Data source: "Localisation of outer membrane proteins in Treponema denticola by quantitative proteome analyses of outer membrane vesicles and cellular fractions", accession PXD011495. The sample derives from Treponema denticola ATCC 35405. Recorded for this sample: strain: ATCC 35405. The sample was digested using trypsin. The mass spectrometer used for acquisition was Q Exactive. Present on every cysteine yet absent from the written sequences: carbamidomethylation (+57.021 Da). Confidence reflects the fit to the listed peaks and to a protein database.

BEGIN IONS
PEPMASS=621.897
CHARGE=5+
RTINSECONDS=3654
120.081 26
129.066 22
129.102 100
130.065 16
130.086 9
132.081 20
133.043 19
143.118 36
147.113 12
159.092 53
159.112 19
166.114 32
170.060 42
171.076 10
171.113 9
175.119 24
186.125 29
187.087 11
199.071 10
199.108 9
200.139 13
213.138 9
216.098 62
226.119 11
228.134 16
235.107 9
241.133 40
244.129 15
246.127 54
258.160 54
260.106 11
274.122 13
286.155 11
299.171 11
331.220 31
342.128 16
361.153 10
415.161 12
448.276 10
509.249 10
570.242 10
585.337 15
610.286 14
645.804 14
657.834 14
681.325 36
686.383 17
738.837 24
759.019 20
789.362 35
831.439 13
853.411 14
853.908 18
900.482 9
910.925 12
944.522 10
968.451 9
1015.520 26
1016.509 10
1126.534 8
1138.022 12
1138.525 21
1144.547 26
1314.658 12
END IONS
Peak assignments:
m/z 175.119: y1
m/z 331.220: y2
m/z 166.114: y2(2+)
m/z 509.249: y8(2+)
m/z 610.286: y10(2+)
m/z 645.804: y11(2+)
m/z 681.325: y12(2+)
m/z 738.837: y13(2+)
m/z 789.362: y14(2+)
m/z 853.411: y15(2+)
m/z 910.925: y16(2+)
m/z 1138.022: y20(2+)
m/z 759.019: y20(3+)
m/z 286.155: b2
m/z 258.160: a2
m/z 274.122: int(AAM)
m/z 342.128: int(PED)
m/z 361.153: int(CLS)
m/z 570.242: int(PEDLD)
m/z 133.043: imm(C(cam))
m/z 159.092: imm(W)
m/z 853.908: y15(2+) M+1
m/z 1138.525: y20(2+) M+1
Sequence: WVCLSGKPEDLDKTDAAAMSCINPDRR, 0.90
Calculated monoisotopic mass: 3104.4478 Da | Share of listed intensity explained: 38% | Backbone bonds with an ion: 12 of 26 | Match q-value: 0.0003 | Species: Treponema denticola | Observed mass: 3104.449 Da | Residues whose order the peaks leave open: W1-V2, C3-K7, P8-L11, A18-M19, S20-D25